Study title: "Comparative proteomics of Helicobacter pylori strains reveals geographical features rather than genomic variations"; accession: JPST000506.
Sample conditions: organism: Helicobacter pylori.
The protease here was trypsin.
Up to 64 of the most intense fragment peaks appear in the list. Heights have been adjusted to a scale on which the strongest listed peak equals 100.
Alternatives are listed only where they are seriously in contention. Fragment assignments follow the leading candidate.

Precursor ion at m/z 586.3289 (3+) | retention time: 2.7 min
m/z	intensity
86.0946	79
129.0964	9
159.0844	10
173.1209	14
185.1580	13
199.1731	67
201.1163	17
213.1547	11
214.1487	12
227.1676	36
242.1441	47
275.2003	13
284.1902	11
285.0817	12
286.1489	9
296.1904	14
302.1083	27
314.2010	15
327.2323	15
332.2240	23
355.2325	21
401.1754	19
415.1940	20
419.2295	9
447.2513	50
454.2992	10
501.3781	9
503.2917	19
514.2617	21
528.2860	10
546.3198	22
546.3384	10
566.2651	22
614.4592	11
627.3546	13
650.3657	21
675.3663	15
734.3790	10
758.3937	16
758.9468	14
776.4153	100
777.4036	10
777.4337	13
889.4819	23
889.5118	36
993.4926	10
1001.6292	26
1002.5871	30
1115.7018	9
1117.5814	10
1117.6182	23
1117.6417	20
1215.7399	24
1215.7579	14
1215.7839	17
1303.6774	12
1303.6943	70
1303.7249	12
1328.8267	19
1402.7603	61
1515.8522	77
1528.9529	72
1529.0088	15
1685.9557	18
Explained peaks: 332.2240 (y3 +GKK) | 447.2513 (y4 +N(deam)) | 546.3198 (y5 +V) | 675.3663 (y6 +E) | 776.4153 (y7 +T) | 889.5118 (y8 +I) | 1002.5871 (y9 +L) | 1117.6182 (y10 +D) | 1303.6943 (y11 +W) | 1402.7603 (y12 +V) | 1515.8522 (y13 +L) | 1685.9557 (y15 +GI) | 355.2325 (b4) | 454.2992 (b5 +V) | 758.3937 (y7-H2O) | 528.2860 (int. WDLI) | 86.0946 (imm(L/I))
Sequences that fit:
1) AGILVWDLITEVN(deam)GKK (0.95)
Modifications: deamidation on N13 | Mass error: -6.9 ppm | Cleavages seen: 12 of 15 | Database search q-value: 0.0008